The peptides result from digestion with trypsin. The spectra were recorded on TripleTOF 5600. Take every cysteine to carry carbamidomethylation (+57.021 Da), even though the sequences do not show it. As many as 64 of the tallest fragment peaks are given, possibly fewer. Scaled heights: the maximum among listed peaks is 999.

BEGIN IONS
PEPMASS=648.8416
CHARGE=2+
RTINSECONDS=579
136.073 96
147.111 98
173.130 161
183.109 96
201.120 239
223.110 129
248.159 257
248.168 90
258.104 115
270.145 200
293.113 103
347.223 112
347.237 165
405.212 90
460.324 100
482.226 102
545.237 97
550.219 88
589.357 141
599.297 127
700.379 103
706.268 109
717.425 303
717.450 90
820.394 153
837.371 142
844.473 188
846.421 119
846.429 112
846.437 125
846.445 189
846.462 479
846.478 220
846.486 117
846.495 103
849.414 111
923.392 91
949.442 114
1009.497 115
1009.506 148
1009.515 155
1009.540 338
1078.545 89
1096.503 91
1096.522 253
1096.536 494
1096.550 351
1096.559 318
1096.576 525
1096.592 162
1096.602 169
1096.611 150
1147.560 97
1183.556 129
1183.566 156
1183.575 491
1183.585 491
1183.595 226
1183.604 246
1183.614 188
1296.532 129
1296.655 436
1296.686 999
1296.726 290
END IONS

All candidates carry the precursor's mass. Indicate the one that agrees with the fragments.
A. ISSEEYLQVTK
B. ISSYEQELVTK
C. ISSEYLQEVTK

Answer: B, ISSYEQELVTK. Per candidate, the matched b and y ions number 7 for A, 11 for B and 8 for C.

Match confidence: near certain, 99%
Ions assigned: 147.111 [y1], 173.130 [a2], 201.120 [b2], 248.159 [y2], 270.145 [b3-H2O], 347.223 [y3], 589.357 [y5], 700.379 [y6-NH3], 717.425 [y6], 837.371 [b7], 846.462 [y7], 1009.515 [y8], 1078.545 [y9-H2O], 1096.550 [y9], 1183.585 [y10]